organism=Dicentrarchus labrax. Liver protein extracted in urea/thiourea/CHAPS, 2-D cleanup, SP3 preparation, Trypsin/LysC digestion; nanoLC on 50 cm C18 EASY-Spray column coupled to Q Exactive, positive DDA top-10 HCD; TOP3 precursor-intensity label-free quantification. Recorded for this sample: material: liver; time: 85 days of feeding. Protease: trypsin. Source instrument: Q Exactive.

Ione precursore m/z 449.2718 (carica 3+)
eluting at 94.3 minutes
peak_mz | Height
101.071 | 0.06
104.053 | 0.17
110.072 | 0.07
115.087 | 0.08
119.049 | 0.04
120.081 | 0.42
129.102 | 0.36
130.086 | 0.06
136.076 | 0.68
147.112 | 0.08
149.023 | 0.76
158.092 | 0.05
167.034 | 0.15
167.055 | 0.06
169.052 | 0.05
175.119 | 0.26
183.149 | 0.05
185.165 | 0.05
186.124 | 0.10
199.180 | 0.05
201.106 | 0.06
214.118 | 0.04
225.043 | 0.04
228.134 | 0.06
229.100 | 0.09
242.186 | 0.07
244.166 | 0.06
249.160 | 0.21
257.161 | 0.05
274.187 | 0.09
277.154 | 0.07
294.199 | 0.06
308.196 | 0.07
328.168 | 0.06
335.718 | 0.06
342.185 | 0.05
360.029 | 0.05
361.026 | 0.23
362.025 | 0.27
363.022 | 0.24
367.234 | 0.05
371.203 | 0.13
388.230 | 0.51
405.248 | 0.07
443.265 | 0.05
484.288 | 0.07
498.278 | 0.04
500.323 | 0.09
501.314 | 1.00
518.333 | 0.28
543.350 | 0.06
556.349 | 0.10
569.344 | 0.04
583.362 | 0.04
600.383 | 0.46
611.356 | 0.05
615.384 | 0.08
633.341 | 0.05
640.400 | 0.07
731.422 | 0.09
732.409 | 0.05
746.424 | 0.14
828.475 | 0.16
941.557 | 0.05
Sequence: YLKLPMVLNVR 99%
Modifications: none
Molecular formula: C63H108N16O14S
Bonds covered: 9 of 10
Measured neutral mass: 1344.794 Da
Assignments: 104.05 is M immonium; 136.08 is Y immonium; 158.09 is y1-NH3; 175.12 is y1; 186.12 is internal NV-CO; 201.11 is internal PM-CO; 214.12 is internal NV; 228.13 is internal LN; 229.10 is internal PM; 242.19 is internal LK; 249.16 is a2; 257.16 is y2-NH3; 274.19 is y2; 277.15 is b2; 308.20 is b5++; 328.17 is internal PMV; 342.19 is internal LPM; 371.20 is y3-NH3; 388.23 is y3; 405.25 is b3; 443.27 is precursor-H2O+++; 484.29 is y4-NH3; 500.32 is b4-H2O; 501.31 is y4; 518.33 is b4; 600.38 is y5; 615.38 is b5; 731.42 is y6; 746.42 is b6; 828.48 is y7; 941.56 is y8